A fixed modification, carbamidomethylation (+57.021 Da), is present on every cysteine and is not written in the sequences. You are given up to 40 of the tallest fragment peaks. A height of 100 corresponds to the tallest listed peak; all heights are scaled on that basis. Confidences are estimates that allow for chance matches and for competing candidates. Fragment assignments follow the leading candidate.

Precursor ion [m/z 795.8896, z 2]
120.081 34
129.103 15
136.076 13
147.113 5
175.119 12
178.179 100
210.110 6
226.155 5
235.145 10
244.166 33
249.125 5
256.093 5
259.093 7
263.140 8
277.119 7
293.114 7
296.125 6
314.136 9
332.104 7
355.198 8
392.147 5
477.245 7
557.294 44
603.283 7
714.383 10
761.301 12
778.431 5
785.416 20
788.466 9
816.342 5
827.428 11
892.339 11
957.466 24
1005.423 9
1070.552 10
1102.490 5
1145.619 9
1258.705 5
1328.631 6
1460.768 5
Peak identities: [(175.119, "y1"), (714.383, "y6"), (785.416, "y7"), (957.466, "y9"), (1070.552, "y10"), (1328.631, "y12"), (263.140, "b2"), (235.145, "a2"), (136.076, "imm Y")]
Call: VYEEIGDAPELEAR (90%)
Modifications: none
Calculated monoisotopic mass: 1589.7573 Da
Source protein: Amyloid-beta A4 precursor protein-binding family A member 1 (Apba1, B2RUJ5)
Neutral mass: 1589.765 Da
Peptide ends: one end was not made by the enzyme
Residues the ladder does not order: V1-Y2, G6-D7, P9-A13

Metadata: The proteins were cleaved with trypsin. MS instrument: Orbitrap Fusion Lumos | fragmentation: HCD.